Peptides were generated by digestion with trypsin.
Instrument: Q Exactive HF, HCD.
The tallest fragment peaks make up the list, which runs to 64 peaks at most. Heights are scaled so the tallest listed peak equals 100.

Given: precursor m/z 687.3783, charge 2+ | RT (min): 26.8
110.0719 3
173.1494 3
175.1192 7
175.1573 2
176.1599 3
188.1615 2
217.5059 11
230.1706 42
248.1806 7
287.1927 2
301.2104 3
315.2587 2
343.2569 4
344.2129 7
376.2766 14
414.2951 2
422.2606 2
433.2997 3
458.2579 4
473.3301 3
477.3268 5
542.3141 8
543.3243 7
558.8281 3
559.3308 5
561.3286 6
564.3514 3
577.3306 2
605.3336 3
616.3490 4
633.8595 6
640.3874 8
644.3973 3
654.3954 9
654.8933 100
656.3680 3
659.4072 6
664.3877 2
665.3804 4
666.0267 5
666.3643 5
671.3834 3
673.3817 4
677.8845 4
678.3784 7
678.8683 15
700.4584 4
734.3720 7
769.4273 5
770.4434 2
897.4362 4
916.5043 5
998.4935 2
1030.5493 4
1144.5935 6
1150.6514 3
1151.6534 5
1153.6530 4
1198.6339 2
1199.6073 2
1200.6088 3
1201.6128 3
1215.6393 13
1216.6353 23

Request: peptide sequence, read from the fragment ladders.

Precursor record: m/z 687.3783 | charge 2+ | neutral mass 1372.742 Da.

Beginning at water plus a proton (19.018), read the y ions from the C-terminus:
y1 376.2766: +357.2588 = K(+229.16)
y2 477.3268: +101.0502 = T
y3 640.3874: +163.0606 = Y
y4 769.4273: +129.0399 = E
y5 916.5043: +147.0770 = F
y6 1030.5493: +114.0450 = N
Beyond the last y ion, up to the whole peptide (MH+): 343.20 = N with the terminal +229.16

Series: b; read from: N-terminus; start: a proton (1.007):
b1 344.2129: +343.2056 = N with the terminal +229.16
b2 458.2579: +114.0450 = N
b3 605.3336: +147.0757 = F
b4 734.3720: +129.0384 = E
b5 897.4362: +163.0642 = Y
b6 998.4935: +101.0573 = T
What is left from the last b ion to MH+ less water: 357.25 = K(+229.16)

Result: (+229.16)-NNFEYTK(+229.16), 1372.739 Da (calculated).

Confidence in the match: 0.99
Annotation:
376.2766  y(1)
477.3268  y(2)
640.3874  y(3)
769.4273  y(4)
916.5043  y(5)
1030.5493  y(6)
344.2129  b(1)
458.2579  b(2)
605.3336  b(3)
734.3720  b(4)
897.4362  b(5)
998.4935  b(6)
577.3306  a(3)
678.3784  p-H2O++
678.8683  p-NH3++
230.1706  tag ion